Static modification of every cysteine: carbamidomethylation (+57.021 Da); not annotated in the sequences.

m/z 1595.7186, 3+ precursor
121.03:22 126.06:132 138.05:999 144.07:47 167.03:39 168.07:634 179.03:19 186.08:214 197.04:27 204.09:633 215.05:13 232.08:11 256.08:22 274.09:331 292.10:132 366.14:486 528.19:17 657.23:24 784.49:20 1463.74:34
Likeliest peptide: no reliable match
Observed mass: 4784.134 Da

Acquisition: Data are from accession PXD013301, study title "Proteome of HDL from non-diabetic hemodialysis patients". Material from Homo sapiens was analysed. HDL isolated from EDTA plasma by stepwise KBr density-gradient ultracentrifugation; reduced, alkylated, trypsin-digested, C18 desalted; nano-RSLC C18 coupled to Q Exactive HF, Top 20 HCD data-dependent acquisition, label-free quantification. Sample details: material: HDL from plasma; clinical group: hemodialysis, non-diabetic. Digestion enzyme: trypsin.